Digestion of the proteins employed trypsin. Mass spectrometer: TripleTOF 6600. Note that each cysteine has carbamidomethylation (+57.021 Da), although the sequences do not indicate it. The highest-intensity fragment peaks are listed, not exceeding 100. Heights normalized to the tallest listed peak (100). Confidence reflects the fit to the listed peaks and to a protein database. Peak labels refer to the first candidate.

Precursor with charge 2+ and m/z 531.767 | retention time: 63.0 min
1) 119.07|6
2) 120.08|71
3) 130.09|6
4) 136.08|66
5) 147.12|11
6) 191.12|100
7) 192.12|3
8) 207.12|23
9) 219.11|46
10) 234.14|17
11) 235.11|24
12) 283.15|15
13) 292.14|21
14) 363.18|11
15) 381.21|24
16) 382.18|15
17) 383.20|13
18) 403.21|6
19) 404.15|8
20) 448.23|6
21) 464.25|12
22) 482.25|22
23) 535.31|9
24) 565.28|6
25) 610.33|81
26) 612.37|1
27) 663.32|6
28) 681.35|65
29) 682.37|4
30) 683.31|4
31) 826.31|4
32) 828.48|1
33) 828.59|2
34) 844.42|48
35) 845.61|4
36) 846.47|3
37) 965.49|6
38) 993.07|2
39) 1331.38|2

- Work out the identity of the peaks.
  120.08 F immonium | 136.08 Y immonium | 191.12 a2+ | 192.12 a2+ 13C | 219.11 b2+ | 234.14 y2+ | 381.21 y3+ | 382.18 b3+ | 464.25 y4-H2O+ | 482.25 y4+ | 610.33 y6+ | 663.32 y7-H2O+ | 681.35 y7+ | 844.42 y8+

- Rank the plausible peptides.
  #1 AFYAGATFSK	99%

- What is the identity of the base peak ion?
  The annotation at m/z 191.12 is a2+, which stands for the first 2 residues (AF), charge 1+, minus CO.

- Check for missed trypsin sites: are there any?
  No missed cleavages.

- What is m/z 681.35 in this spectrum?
  For m/z 681.35, the assignment is y7+: the last 7 residues (AGATFSK), charge 1+.